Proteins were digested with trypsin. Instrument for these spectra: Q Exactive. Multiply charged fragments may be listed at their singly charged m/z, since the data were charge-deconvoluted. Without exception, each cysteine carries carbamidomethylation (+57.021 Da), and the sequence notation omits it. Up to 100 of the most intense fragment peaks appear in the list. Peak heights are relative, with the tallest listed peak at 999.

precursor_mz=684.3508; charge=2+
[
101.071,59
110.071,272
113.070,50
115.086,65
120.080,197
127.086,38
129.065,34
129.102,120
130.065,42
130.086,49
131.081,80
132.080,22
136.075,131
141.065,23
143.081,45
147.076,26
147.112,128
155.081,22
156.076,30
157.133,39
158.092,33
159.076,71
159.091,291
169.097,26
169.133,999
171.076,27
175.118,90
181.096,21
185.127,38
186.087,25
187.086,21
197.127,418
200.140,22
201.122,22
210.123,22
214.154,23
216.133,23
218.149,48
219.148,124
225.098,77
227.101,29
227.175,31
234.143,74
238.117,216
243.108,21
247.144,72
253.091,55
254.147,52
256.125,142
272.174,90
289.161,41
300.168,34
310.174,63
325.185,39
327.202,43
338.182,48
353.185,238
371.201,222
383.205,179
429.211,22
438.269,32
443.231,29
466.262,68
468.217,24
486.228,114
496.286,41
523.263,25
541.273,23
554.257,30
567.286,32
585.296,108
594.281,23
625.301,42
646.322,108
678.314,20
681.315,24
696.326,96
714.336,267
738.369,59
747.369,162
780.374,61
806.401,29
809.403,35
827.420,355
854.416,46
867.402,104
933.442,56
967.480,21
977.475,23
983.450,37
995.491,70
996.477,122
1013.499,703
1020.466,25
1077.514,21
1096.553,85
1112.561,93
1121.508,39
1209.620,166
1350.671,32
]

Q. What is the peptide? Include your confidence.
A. {"GTPVWLEVDHSK": "almost certain"}

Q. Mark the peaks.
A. 110.07: immonium H | 129.10: y1-H2O | 130.09: y1-NH3 | 131.08: a2 | 141.07: b2-H2O | 147.11: y1 | 159.08: b2 | 159.09: immonium W | 169.13: internal PV-CO | 197.13: internal PV | 216.13: y2-H2O | 225.10: internal HS | 234.14: y2 | 238.12: b3-H2O | 253.09: internal DH | 256.13: b3 | 272.17: internal WL-CO | 300.17: internal WL | 371.20: y3 | 383.21: internal PVW | 429.21: internal WLE | 468.22: y4-H2O | 486.23: y4 | 496.29: internal PVWL | 523.26: b5-H2O | 541.27: b5 | 567.29: y5-H2O | 585.30: y5 | 696.33: y6-H2O | 714.34: y6 | 809.40: y7-H2O | 827.42: y7 | 995.49: y8-H2O | 996.48: y8-NH3 | 1013.50: y8 | 1112.56: y9 | 1209.62: y10

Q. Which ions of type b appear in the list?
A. b2, b3 and b5.

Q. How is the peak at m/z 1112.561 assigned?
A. m/z 1112.561 is assigned as y9, that is, the last 9 residues (VWLEVDHSK), charge 1+.